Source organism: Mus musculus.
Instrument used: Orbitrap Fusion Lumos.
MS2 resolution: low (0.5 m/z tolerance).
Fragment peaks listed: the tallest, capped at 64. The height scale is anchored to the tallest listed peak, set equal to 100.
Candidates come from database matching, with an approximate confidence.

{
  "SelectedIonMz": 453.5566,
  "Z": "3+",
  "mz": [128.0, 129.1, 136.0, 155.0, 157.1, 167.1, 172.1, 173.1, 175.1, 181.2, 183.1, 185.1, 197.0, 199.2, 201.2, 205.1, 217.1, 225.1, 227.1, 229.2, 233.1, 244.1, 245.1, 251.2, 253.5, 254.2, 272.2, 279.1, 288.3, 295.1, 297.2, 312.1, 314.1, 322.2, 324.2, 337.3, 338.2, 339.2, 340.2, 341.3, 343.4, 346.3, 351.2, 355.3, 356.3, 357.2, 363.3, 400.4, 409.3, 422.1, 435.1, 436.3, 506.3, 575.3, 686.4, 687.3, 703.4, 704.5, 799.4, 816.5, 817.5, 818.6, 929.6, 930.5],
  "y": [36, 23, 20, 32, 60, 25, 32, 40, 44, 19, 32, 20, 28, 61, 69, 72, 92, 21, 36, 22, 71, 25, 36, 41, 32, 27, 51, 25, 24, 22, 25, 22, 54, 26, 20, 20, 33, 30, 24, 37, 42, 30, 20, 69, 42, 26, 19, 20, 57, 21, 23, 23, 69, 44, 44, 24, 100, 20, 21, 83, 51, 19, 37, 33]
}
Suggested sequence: VTMILQS(+79.97)PSFR
Est. probability: 0.99
Competing matches: nothing close
Monoisotopic mass: 1357.6465 Da | Intensity explained: 21% | Cleavages seen: 6 of 10 | Source protein: Beta-adducin (Add2, Q9QYB8) | Position in protein: 54-64 | Organism: Mus musculus | Neutral mass: 1357.648 Da | Order taken from the database: V1-T2, M3-Q6
Peak labels: 175.1 -> y(1), 322.2 -> y(2), 409.3 -> y(3), 506.3 -> y(4), 337.3 -> y(5)++, 201.2 -> b(2), 686.4 -> b(6), 288.3 -> y(5)-H3PO4++, 183.1 -> b(2)-H2O, 314.1 -> b(3)-H2O, 173.1 -> a(2), 687.3 -> b(6) 13C